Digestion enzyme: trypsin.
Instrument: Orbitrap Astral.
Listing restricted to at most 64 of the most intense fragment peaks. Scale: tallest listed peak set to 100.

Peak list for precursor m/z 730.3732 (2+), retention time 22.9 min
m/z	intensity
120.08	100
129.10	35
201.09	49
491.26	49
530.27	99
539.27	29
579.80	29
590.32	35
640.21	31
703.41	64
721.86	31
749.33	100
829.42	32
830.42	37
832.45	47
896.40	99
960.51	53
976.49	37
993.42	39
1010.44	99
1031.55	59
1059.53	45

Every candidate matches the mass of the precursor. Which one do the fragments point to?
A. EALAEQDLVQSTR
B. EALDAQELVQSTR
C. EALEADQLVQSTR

B, EALDAQELVQSTR.

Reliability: 99%
Fragment matches: y6 at 703.41 | y9 at 1031.55 | y8 at 960.51 | y4 at 491.26 | b2 at 201.09 | y7 at 832.45 | y5 at 590.32 | precursor-NH3++ at 721.86
Likely co-fragmented peptide: KLYHSEAFTVNFGDTEEAK (3+, m/z 729.35): y7 at 749.33 | b7 at 829.42 | y8 at 896.40 | b8 at 976.49 | y9 at 1010.44